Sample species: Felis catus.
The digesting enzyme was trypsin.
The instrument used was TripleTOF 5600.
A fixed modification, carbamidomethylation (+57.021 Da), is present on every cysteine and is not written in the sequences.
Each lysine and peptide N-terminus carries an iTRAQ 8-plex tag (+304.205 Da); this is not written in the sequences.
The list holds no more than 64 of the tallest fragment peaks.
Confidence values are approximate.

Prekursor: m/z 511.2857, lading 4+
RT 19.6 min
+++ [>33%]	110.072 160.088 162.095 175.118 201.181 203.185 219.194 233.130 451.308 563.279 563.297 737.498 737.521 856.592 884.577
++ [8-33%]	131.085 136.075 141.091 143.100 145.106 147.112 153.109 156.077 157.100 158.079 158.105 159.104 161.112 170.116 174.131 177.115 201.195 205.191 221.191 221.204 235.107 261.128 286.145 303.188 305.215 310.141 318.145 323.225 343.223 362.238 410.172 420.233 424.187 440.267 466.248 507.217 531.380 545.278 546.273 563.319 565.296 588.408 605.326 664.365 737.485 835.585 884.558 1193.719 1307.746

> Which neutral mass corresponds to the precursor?
The neutral mass is 2041.114 Da, from (m/z − 1.00728) × 4.

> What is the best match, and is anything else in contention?
KFPPDNTAPYGAR
Match confidence: 0.99
Competing matches: none

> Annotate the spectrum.
136.075: immonium Y; 175.118: y1; 286.145: y3-17; 305.215: tag ion; 310.141: PPD internal; 318.145: PYG internal; 424.187: PPDN internal; 466.248: y4; 546.273: y5-17; 563.297: y5; 737.521: b1; 856.592: a2; 884.577: b2; 1193.719: b5; 1307.746: b6

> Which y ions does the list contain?
y1, y4 and y5.

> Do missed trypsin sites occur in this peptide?
No cut occurred after K1, so the count is 1.

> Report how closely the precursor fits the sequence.
The expected m/z is 511.2874, making the error -3.4 ppm.

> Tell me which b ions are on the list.
b1, b2, b5 and b6.